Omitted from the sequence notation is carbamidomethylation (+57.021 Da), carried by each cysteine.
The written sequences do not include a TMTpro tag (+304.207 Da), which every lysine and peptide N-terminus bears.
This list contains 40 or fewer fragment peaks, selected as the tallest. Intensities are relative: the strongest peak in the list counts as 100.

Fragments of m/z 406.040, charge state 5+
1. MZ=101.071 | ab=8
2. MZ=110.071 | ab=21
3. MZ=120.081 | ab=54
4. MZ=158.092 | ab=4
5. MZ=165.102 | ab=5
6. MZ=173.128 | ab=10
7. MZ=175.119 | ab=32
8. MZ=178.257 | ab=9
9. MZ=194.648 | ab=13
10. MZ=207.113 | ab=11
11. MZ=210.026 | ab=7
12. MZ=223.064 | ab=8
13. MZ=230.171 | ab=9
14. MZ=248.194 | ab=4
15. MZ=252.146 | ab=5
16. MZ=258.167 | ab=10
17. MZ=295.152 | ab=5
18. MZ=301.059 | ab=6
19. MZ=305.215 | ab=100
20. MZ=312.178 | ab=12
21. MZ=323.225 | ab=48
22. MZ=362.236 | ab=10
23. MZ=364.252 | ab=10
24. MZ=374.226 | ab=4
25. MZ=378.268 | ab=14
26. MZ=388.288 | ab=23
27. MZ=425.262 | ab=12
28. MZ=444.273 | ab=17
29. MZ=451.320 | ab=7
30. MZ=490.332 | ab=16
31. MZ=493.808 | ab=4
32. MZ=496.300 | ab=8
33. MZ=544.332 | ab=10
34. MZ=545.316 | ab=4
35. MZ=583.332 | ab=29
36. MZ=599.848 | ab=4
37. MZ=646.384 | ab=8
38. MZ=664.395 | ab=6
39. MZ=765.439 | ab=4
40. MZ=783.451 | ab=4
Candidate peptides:
* KGSSFQTVSALHR	0.99
Modified residues: only the fixed ones
Elemental formula: C77[13C]14H150N22[15N]4O25
Monoisotopic mass: 2025.1617 Da
Backbone bonds with an ion: 6 of 12
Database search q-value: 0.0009
Precursor neutral mass: 2025.164 Da
Order not fixed by the main ion series: K1-Q6, T7-V8
Ions assigned: 175.119 (y1); 312.178 (y2); 425.262 (y3); 496.300 (y4); 583.332 (y5); 783.451 (y7); 158.092 (y1-NH3); 295.152 (y2-NH3); 664.395 (y6-H2O); 765.439 (y7-H2O); 101.071 (Imm-Q); 110.071 (Imm-H); 120.081 (Imm-F); 305.215 (intact tag)

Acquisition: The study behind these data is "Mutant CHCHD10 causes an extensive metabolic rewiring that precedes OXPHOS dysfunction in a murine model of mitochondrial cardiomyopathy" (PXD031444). Sample origin: Mus musculus. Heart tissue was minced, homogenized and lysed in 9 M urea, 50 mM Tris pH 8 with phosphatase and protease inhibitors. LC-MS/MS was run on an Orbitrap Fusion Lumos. Sample details: material: heart. Peptides were generated by digestion with trypsin. Instrument and fragmentation method: Orbitrap Fusion Lumos, HCD.